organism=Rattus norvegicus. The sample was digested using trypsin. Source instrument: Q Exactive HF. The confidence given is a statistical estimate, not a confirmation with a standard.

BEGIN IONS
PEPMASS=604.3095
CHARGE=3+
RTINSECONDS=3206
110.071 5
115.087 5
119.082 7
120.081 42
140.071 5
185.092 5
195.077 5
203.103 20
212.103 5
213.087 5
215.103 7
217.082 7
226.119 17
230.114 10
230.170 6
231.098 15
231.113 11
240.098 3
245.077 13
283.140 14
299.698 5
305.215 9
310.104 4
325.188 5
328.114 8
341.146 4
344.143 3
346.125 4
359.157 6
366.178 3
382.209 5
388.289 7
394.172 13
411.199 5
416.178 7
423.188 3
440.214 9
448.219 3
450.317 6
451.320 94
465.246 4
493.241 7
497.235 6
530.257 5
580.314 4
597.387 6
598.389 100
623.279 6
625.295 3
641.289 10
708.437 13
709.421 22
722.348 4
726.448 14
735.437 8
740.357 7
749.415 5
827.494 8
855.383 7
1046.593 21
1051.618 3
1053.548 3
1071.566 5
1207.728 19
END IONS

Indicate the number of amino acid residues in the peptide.
It has 13 residues.

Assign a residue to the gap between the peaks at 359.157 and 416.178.
Measured gap 57.021 versus residue mass 57.021: a match to glycine (G).

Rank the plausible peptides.
  TEQGPQVDETQFK[TMTpro] [99%]

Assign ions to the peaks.
y(1)	451.320
y(2)	598.389
y(2)²⁺	299.698
y(3)	726.448
y(4)	827.494
y(6)	1071.566
b(2)	231.098
b(3)	359.157
b(4)	416.178
b(6)	641.289
b(7)	740.357
b(8)	855.383
y(3)-H2O	708.437
y(3)-NH3	709.421
y(6)-H2O	1053.548
b(2)-H2O	213.087
b(3)-H2O	341.146
b(6)-H2O	623.279
b(7)-H2O	722.348
a(2)	203.103
TQ-H2O internal	212.103
VD internal	215.103
DE-CO internal	217.082
PQ internal	226.119
TQ internal	230.114
DE internal	245.077
QGP internal	283.140
PQV internal	325.188
DET-H2O internal	328.114
VDE internal	344.143
DET internal	346.125
GPQV internal	382.209
QGPQ internal	411.199
PQVD internal	440.214
imm F	120.081
whole tag	305.215

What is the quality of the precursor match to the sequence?
Taking 604.3096 as the calculated m/z, the error equals -0.2 ppm.

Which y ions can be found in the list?
y1, y2, y3, y4 and y6.

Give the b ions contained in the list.
b2, b3, b4, b6, b7 and b8.

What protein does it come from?
Aldehyde dehydrogenase, mitochondrial (Aldh2, P11884), residues 358 to 370.